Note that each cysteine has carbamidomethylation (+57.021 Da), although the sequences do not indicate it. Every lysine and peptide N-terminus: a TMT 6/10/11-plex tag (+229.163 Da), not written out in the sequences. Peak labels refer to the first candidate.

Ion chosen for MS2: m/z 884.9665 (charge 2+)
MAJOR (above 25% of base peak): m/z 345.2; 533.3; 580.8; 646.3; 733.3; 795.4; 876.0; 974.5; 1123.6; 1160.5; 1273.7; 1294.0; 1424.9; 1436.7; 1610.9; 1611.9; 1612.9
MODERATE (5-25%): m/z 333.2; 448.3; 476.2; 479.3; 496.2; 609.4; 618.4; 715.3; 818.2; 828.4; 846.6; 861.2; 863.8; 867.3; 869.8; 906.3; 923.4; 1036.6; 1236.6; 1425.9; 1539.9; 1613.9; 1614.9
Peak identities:
mz,ion
333.2,y3
345.2,b1
448.3,a2
476.2,b2
496.2,y4
533.3,b3
609.4,y5
618.4,a4
646.3,b4
715.3,b5-18
733.3,b5
795.4,y6
828.4,b6-18
876.0,precursor-18(2+)
923.4,y7
974.5,b7
1036.6,y8
1123.6,y9
1160.5,b8
1236.6,y10
1273.7,b9
1424.9,y12
1425.9,y12 isotope
1436.7,b10
Proposed peptides:
1. DMGLSLQWLYSAR, probability 0.99
Mods: only the fixed ones | Formula: C77[13C]4H126N19[15N]O22S | Calculated monoisotopic mass: 1767.9181 Da | Precursor error: +0.2 ppm | Share of listed intensity explained: 68% | Cleavages seen: 10 of 12 | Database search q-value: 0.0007 | Protein: Transferrin receptor protein 1 (Tfrc, Q62351) | Protein positions: 637-649 | Observed mass: 1767.918 Da | Stretches of unproven order: S11-R13

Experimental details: The study's record names Homo sapiens and Mus musculus. The sample: material: sorted blood reticulocytes; method: TMT multiplexed, SPS-MS3 with FAIMS; fraction: BPRP fraction 06. For digestion, trypsin was used. Fragmentation was carried out by CID. Expect fragment mass errors of up to 0.5 m/z.